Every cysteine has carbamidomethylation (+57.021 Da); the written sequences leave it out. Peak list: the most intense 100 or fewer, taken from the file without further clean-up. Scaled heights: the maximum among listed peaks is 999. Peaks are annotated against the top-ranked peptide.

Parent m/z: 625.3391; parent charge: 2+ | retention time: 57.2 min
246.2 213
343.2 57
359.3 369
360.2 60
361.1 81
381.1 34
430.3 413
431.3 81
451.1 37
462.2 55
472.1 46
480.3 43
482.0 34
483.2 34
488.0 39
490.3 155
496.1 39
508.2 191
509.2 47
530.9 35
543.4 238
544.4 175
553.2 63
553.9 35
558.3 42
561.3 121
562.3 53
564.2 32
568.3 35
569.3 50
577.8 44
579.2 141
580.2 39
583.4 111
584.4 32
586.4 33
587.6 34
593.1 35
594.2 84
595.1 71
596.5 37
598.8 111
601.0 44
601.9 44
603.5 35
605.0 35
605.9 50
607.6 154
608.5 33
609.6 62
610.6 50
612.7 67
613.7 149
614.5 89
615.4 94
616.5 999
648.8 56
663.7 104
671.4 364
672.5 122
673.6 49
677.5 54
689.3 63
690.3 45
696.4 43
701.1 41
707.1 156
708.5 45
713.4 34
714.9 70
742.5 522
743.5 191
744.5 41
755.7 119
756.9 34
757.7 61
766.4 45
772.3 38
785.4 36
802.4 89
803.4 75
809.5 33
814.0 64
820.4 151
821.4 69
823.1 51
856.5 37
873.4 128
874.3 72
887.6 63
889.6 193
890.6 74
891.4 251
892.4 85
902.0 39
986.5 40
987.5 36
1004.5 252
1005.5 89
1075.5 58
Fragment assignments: 359.3 = y3 +IAR, 430.3 = y4 +A, 543.4 = y5 +L, 671.4 = y6 +Q, 742.5 = y7 +A, 889.6 = y8 +F, 361.1 = b4, 508.2 = b5 +F, 579.2 = b6 +A, 820.4 = b8 +QL, 891.4 = b9 +A, 1075.5 = b11 +IA, 343.2 = b4-H2O, 490.3 = b5-H2O, 561.3 = b6-H2O, 689.3 = b7-H2O, 802.4 = b8-H2O, 873.4 = b9-H2O, 480.3 = a5, 246.2 = y2 or b3, 1004.5 = y9 or b10, 616.5 = precursor-H2O 2+, 360.2 = y3 isotope, 431.3 = y4 isotope, 509.2 = b5 isotope, 562.3 = b6-H2O isotope, 580.2 = b6 isotope, 672.5 = y6 isotope, 743.5 = y7 isotope, 821.4 = b8 isotope, 890.6 = y8 isotope, 892.4 = b9 isotope
Candidate: SGTDFAQLAIAR - confident, 99%
Modified residues: none | Formula: C54H88N16O18 | Theoretical neutral mass: 1248.6463 Da | Precursor error: +13.9 ppm | Bond coverage: 7 of 11 | Precursor neutral mass: 1248.664 Da | Order taken from the database: S1-D4, I10-A11

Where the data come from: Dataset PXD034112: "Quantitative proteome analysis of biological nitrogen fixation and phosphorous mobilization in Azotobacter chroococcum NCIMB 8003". Cells washed in phosphate buffer, sonicated, proteins precipitated with 2D Clean-Up kit, resuspended in urea buffer; label-free LC-MS/MS on Orbitrap Fusion. Sample details: organism: Azotobacter chroococcum; strain: NCIMB 8003; material: cells. Proteins were proteolysed with trypsin. Spectra were acquired by CID fragmentation; the instrument was Orbitrap Fusion. Low-resolution MS/MS; allow 0.5 m/z on fragment masses.